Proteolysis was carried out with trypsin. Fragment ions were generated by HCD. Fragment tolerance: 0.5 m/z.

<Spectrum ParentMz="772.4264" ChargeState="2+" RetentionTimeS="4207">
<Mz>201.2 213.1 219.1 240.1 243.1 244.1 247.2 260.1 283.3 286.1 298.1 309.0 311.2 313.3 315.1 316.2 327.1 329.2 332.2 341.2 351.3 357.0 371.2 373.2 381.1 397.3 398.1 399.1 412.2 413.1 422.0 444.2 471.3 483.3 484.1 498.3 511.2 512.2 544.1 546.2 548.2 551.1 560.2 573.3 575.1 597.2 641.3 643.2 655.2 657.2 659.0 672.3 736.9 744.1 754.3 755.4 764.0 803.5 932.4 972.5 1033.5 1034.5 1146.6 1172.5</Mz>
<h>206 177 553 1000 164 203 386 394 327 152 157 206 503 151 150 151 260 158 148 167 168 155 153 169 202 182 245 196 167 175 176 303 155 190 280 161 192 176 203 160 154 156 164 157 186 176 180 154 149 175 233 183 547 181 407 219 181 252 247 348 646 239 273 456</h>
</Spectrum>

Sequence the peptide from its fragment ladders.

With a charge of 2+, the precursor at m/z 772.4264 amounts to 1542.838 Da as a neutral molecule.

We read the y series from the C-terminus, starting from water plus a proton (19.018):
y2 260.1: +241.1 = a gap that may be K/Q + L/I (this step gives no order)
y3 373.2: +113.1 = L/I
y4 444.2: +71.0 = A
y5 573.3: +129.1 = E
y6 672.3: +99.0 = V
y7 803.5: +131.2 = M
y8 932.4: +128.9 = E
y9 1033.5: +101.1 = T
y10 1146.6: +113.1 = L/I
Final y -> MH+: 397.2 = an unassigned stretch

b fragments, read from the N-terminus, starting with one proton (1.007):
b(n) 240.1: +239.1 = an unassigned stretch
b(n) 311.2: +71.1 = A
b(n) 398.1: +86.9 = S
b(n) 511.2: +113.1 = L/I

What the steps support is <239.1>ASLTEMVEAL<241.1>; they leave the rest open. L stands for leucine or isoleucine, which have the same mass.

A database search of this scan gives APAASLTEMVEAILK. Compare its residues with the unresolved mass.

239.1 Da is APA, whose residues add up to 239.127.
241.1 Da is LK, whose residues add up to 241.179.
Total: 1542.833 Da calculated, 1542.838 Da from the precursor.

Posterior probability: 99%
Peaks accounted for:
240.1  b3
1033.5  y9
736.9  y14++
311.2  b4
260.1  y2
444.2  y4
1146.6  y10
803.5  y7
932.4  y8
398.1  b5
1034.5  y9 iso1
511.2  b6
483.3  a6
672.3  y6
373.2  y3
243.1  y2-NH3
573.3  y5